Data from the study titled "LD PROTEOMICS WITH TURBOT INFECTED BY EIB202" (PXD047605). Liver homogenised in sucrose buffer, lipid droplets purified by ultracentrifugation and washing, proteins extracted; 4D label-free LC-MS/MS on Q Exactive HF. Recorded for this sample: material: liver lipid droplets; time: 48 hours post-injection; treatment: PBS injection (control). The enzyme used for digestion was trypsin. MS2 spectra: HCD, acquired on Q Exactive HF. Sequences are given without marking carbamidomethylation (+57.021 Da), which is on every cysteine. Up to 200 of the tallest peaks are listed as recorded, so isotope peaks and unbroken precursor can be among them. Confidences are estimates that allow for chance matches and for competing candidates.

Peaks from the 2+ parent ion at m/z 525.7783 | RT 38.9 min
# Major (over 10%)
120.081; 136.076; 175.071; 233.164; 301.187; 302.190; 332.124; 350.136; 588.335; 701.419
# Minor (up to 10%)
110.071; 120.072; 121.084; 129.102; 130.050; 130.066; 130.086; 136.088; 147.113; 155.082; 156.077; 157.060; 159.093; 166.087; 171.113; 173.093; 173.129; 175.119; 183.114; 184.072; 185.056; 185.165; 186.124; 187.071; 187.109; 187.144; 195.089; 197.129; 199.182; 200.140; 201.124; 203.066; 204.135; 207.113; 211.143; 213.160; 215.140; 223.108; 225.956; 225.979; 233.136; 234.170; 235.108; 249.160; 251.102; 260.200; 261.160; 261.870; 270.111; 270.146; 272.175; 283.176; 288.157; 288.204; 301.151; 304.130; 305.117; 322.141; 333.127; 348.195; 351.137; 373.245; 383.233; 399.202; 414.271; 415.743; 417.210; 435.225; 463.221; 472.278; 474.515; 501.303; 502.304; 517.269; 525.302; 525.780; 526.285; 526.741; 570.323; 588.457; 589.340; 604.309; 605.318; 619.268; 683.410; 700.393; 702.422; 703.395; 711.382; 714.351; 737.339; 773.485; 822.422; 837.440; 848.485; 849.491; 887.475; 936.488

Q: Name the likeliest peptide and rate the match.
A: DSFLSSIPGK
ID confidence: 0.99
Other contenders: none found

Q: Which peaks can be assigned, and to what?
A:
imm(F)	120.081
imm(F) M+1	121.084
y1-H2O	129.102
y1-NH3	130.086
y1	147.113
int. PG	155.082
int. LS-CO	173.129
a2	175.071
int. LS-H2O	183.114
b2-H2O	185.056
y2-H2O	186.124
y2-NH3	187.109
int. LS	201.124
b2	203.066
y2	204.135
int. SF-CO	207.113
int. IP	211.143
int. FL-CO	233.164
int. FL-CO M+1	234.170
int. SF	235.108
int. FL	261.160
int. LSS-H2O	270.146
y3-H2O	283.176
int. LSS	288.157
y3	301.187
y3 M+1	302.190
a3	322.141
b3-H2O	332.124
b3-H2O M+1	333.127
b3	350.136
b3 M+1	351.137
y4	414.271
y8-H2O^2	415.743
a4	435.225
b4	463.221
y5	501.303
y5 M+1	502.304
p-NH3^2	517.269
p^2	525.780
p^2 M+1	526.285
y6-H2O	570.323
y6	588.335
y6 M+1	589.340
b6-H2O	619.268
y7-H2O	683.410
y7	701.419
y7 M+1	702.422
y8	848.485
y8 M+1	849.491

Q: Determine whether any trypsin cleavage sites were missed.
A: No.

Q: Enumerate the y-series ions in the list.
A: y1, y2, y3, y4, y5, y6, y7 and y8.